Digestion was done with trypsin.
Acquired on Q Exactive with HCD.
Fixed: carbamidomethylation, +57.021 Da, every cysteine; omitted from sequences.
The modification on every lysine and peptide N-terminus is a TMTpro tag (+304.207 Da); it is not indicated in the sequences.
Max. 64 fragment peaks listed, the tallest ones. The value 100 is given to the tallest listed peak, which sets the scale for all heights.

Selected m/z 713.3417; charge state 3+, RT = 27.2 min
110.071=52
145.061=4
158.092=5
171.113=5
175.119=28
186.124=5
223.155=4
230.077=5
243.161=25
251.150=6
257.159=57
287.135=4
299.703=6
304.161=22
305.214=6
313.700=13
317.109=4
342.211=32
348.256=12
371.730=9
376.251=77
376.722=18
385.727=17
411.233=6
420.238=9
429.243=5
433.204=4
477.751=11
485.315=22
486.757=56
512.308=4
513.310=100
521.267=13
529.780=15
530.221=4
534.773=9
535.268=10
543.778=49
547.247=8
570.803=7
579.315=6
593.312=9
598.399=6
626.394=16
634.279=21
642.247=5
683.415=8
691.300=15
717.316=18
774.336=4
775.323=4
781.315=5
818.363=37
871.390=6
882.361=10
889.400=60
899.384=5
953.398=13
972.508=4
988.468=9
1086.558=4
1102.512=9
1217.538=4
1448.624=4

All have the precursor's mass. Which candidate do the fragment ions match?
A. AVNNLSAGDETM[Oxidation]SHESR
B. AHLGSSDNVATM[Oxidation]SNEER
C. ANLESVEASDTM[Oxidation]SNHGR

Final answer: B, AHLGSSDNVATM[Oxidation]SNEER. b and y ions matched to peaks: 3 for A, 22 for B and 4 for C.

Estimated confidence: 99%
Matched peaks:
- y1, 175.119
- y2, 304.161
- y3, 433.204
- y4, 547.247
- y5, 634.279
- y6, 781.315
- y7, 882.361
- y8, 953.398
- b1, 376.251
- b2, 513.310
- b2++, 257.159
- b3, 626.394
- b3++, 313.700
- b4, 683.415
- b4++, 342.211
- b5++, 385.727
- b6++, 429.243
- b7, 972.508
- b7++, 486.757
- b8, 1086.558
- b8++, 543.778
- b9++, 593.312
- y1-NH3, 158.092
- y2-NH3, 287.135
- y4-NH3, 530.221
- y6-CH4SO, 717.316
- y7-CH4SO, 818.363
- y8-CH4SO, 889.400
- y9-CH4SO, 988.468
- y10-CH4SO, 1102.512
- y11-CH4SO, 1217.538
- y14-CH4SO, 1448.624
- b5-H2O++, 376.722
- b6-H2O++, 420.238
- b7-H2O++, 477.751
- b8-H2O++, 534.773
- b8-NH3++, 535.268
- a1, 348.256
- a2, 485.315
- a3, 598.399
- int. GS, 145.061
- int. LG, 171.113
- int. HL-CO, 223.155
- int. DN, 230.077
- int. HL, 251.150
- int. SDN, 317.109
- H immonium, 110.071
- tag ion, 305.214